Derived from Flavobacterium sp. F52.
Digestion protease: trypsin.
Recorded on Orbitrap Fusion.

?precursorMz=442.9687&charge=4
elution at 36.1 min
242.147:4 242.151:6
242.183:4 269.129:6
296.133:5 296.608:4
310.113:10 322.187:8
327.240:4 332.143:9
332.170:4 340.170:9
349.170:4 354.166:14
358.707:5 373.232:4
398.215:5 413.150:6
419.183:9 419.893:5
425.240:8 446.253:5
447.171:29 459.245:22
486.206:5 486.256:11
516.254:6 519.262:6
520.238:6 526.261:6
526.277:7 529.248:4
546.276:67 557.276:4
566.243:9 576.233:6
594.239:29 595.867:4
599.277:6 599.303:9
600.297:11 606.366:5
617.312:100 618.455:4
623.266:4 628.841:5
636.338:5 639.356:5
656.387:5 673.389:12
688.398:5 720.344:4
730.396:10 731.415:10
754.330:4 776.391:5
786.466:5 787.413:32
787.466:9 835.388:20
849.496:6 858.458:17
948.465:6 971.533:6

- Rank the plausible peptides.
  GFDGHHFIAGLASHFR (secure)

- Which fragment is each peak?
  242.147 (internal IAG) | 296.133 (internal ASH) | 310.113 (internal DGH) | 322.187 (y2) | 332.143 (internal GHH) | 398.215 (internal HFI) | 447.171 (internal DGHH) | 459.245 (y3) | 520.238 (b10++) | 529.248 (y4-NH3) | 546.276 (y4) | 599.303 (y5-H2O) | 600.297 (y5-NH3) | 617.312 (y5) | 730.396 (y6) | 787.413 (y7) | 858.458 (y8) | 971.533 (y9)

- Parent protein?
  DNA polymerase III subunit gamma/tau (dnaX, A0A444VX16, Flavobacterium anhuiense), residues 264 to 279.

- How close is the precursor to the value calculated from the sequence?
  Taking 442.9721 as the calculated m/z, the error equals -7.7 ppm.

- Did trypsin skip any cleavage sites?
  None present.